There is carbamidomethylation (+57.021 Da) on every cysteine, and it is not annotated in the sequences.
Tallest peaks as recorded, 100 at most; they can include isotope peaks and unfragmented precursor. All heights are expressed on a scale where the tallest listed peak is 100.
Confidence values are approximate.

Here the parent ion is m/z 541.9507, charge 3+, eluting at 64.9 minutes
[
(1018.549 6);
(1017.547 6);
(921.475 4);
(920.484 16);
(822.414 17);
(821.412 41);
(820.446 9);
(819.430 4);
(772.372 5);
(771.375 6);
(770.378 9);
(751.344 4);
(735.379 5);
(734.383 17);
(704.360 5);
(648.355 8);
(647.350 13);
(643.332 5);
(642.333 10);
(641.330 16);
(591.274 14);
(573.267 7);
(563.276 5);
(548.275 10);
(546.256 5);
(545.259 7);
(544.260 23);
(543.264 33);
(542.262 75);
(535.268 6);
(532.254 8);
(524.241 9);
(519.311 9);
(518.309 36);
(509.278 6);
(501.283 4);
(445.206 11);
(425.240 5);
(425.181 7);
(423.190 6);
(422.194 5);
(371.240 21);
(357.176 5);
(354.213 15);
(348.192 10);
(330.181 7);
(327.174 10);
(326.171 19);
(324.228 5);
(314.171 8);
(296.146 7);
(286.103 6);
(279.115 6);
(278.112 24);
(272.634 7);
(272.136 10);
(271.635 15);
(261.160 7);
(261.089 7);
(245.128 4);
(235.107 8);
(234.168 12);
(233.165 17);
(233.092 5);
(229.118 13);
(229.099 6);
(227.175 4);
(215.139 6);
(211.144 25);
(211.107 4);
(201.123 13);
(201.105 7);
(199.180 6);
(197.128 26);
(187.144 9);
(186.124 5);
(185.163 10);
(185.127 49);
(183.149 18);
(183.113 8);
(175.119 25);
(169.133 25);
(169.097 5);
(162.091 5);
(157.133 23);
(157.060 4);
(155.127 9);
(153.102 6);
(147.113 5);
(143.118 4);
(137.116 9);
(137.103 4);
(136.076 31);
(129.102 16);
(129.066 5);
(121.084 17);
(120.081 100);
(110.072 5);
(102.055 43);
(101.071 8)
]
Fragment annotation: 175.12: y1, 371.24: y3, 186.12: y3++, 518.31: y4, 647.35: y5, 734.38: y6, 821.41: y7, 920.48: y8, 185.13: b2, 357.18: b4, 591.27: b6, 704.36: b7, 354.21: y3-NH3, 501.28: y4-NH3, 573.27: b6-H2O, 157.13: a2, 330.18: internal-SFI-H2O, 348.19: internal-SFI, 102.06: Imm-E, 120.08: Imm-F, 121.08: Imm-F isotope, 519.31: y4 isotope, 648.36: y5 isotope, 822.41: y7 isotope
Peptide call: LAGDSFIVSSEFPVR (99%)
Chemical formula: C74H114N18O23
Share of listed intensity explained: 39%
Bonds covered: 10 of 14
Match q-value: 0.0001
Protein: TATA box-binding protein-associated factor RNA polymerase I subunit D (TAF1D, Q9H5J8)
Protein positions: 230-244
Protein's organism: Homo sapiens
Observed mass: 1622.830 Da
Order not shown by the fragments: L1-A2, G3-D4, S5-F6, P13-V14

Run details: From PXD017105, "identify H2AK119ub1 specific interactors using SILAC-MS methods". This one is from Homo sapiens. Recorded for this sample: strain: HEK293T; material: nuclear extract pull-down; extract: mononucleosome pull-down, in-gel digest; bait: H2AK119ub1 mononucleosome and unmodified H2A mononucleosome mixed. The proteins were cleaved with trypsin. The instrument in this experiment was Q Exactive; ions were fragmented by HCD.